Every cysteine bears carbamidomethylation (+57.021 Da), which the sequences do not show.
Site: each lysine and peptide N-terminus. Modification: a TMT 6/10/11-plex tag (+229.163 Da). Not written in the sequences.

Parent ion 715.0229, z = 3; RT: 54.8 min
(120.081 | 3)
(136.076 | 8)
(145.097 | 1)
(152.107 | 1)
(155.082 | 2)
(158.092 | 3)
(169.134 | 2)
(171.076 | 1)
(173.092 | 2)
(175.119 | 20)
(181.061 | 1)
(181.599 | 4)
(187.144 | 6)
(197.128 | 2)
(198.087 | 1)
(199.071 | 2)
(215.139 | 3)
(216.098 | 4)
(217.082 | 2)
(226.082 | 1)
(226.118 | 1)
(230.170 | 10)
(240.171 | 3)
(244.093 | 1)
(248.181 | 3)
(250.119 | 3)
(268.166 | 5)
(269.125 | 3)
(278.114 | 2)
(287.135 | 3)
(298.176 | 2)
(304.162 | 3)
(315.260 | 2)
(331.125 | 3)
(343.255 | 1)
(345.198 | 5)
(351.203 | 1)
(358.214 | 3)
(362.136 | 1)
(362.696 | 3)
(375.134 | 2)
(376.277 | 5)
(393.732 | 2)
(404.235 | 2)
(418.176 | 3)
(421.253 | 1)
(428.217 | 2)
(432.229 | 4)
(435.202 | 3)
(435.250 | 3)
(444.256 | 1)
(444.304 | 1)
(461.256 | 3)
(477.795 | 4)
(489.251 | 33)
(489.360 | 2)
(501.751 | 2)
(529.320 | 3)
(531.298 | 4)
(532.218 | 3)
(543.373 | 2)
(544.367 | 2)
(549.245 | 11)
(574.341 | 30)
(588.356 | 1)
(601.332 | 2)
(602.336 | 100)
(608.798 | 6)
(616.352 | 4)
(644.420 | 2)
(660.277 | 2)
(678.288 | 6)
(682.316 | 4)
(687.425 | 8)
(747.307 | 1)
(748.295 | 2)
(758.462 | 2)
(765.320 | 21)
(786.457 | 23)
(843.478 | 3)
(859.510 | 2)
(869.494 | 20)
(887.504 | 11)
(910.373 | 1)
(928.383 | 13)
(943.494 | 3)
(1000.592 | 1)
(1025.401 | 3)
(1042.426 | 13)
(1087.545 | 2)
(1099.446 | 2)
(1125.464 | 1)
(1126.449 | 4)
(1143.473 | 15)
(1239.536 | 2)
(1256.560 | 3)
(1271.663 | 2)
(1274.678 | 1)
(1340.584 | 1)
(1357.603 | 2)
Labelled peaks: y1 175.12 | y2 304.16 | y3 435.20 | y4 549.25 | y5 678.29 | y6 765.32 | y7 928.38 | y8 1042.43 | y9 1143.47 | y10 1256.56 | y11 1357.60 | b1 345.20 | b2 432.23 | b3 489.25 | b4 602.34 | b6 786.46 | b7 887.50 | b8 1000.59 | y1-NH3 158.09 | y2-NH3 287.14 | y3-NH3 418.18 | y4-NH3 532.22 | y5-H2O 660.28 | y6-H2O 747.31 | y6-NH3 748.30 | y7-H2O 910.37 | y8-NH3 1025.40 | y9-H2O 1125.46 | y9-NH3 1126.45 | y10-NH3 1239.54 | y11-NH3 1340.58 | b7-H2O 869.49 | a2 404.24 | a3 461.26 | a4 574.34 | a6 758.46 | a7 859.51 | int. AT-CO 145.10 | int. AT-H2O 155.08 | int. AT 173.09 | int. TL-CO 187.14 | int. TL-H2O 197.13 | int. TN-H2O 198.09 | int. SE-H2O 199.07 | int. TL 215.14 | int. TN 216.10 | int. SE 217.08 | int. EN-H2O 226.08 | int. EN 244.09 | int. NY-CO 250.12 | int. NY 278.11 | int. SEN 331.13 | int. ENM 375.13 | imm Y 136.08 | intact tag 230.17
Proposed peptide: DSGIIATLTNYSENMER
Conf.: secure
Lower-ranked matches: -
Modifications: only the fixed ones
Precursor error: +0.1 ppm
Matched intensity: 79%
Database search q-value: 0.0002

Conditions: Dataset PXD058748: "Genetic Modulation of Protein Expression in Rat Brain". The specimen is from Rattus norvegicus. Recorded for this sample: material: whole brain. Enzyme used for proteolysis: trypsin. The instrument in this experiment was Orbitrap Fusion; ions were fragmented by HCD.